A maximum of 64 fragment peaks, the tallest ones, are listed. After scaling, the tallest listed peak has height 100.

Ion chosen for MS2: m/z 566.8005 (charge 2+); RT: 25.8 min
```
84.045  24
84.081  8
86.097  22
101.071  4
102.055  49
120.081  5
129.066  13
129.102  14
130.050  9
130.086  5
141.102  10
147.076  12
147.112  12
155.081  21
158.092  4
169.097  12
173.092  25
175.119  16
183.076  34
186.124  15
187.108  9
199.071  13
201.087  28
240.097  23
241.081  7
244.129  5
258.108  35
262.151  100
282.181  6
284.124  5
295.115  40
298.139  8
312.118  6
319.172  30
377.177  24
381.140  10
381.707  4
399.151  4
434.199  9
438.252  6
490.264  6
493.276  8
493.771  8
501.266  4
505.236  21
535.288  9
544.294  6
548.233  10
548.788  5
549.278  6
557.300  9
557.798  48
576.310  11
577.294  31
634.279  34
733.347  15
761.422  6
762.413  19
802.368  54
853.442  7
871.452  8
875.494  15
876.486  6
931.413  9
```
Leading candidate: EQIK[Carboxymethyl]SLNSR
Confidence: medium
Measured neutral mass: 1131.586 Da
Matched peaks: imm(E-18) (84.05), imm(L/I) (86.10), imm(Q) (101.07), a1 (102.06), y1-17 (158.09), y1 (175.12), b2-18 (240.10), b2-17 (241.08), b2 (258.11), y2 (262.15), y6^2+ (381.71), y7^2+ (438.25), y8-18^2+ (493.28), y8-17^2+ (493.77), internal K[Carboxymethyl]SLN (501.27), precursor-18^2+ (557.80), y5 (576.31), y6 (762.41), b7-18 (853.44), b7 (871.45), y7 (875.49)

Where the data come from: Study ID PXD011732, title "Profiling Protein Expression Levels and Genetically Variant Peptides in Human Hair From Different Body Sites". The sample was prepared from Homo sapiens. Peptides were produced with trypsin as the protease. Acquisition details: instrument Q Exactive, fragmentation HCD.